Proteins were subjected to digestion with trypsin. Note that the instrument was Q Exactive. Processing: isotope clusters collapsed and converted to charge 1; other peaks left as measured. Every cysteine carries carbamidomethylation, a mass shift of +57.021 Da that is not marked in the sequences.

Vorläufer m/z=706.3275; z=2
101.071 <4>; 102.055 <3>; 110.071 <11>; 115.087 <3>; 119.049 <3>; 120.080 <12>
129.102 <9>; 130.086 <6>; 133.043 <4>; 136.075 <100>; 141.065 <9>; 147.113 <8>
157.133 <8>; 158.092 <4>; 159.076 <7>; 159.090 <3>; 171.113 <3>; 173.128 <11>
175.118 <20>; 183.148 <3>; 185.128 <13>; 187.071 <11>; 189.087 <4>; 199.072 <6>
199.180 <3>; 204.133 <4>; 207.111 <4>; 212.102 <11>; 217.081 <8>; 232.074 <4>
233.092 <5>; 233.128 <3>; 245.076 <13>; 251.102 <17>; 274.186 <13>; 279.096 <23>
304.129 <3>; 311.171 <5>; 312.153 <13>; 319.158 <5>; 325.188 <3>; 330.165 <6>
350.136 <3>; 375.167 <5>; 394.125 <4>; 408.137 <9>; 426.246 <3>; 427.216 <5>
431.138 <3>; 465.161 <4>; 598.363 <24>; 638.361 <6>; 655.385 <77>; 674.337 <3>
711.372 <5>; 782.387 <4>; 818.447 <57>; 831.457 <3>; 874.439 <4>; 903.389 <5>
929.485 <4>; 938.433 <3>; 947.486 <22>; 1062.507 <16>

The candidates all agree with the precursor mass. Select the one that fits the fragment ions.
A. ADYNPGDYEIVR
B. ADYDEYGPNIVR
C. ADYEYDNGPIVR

B.

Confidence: near certain
Marked peaks: 136.075 immonium Y | 655.385 y6 | 818.447 y7 | 598.363 y5 | 279.096 int DY | 947.486 y8 | 175.118 y1 | 251.102 int DY-CO | 1062.507 y9 | 245.076 int DE | 274.186 y2 | 187.071 b2 | 212.102 int PN | 408.137 int YDE | 217.081 int DE-CO | 159.076 a2 | 638.361 y6-NH3 | 394.125 int DYD | 465.161 b4 | 158.092 y1-NH3 | 929.485 y8-H2O | 350.136 b3 | 325.188 int PNI | 102.055 immonium E